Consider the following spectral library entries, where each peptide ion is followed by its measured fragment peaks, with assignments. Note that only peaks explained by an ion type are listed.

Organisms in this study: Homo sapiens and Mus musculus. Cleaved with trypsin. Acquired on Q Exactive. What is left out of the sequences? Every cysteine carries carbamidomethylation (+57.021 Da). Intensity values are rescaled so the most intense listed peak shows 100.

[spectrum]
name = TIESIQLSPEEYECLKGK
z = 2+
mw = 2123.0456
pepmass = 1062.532
#	mz	int	Annotation
1	187.144	54	a2+
2	215.139	45	b2+
3	242.150	22	int. IQ
4	329.183	14	int. SIQ
5	332.229	14	y3+
6	344.181	20	b3+
7	413.202	53	b4-H2O+
8	431.213	26	b4+
9	526.285	28	b5-H2O+
10	544.305	17	b5+
11	605.346	23	y5+
12	654.348	22	b6-H2O+
13	1252.588	100	y10+
14	1339.623	93	y11+
15	1452.713	55	y12+
16	1563.736	19	y13-NH3+
17	1580.775	23	y13+
Confidence: very high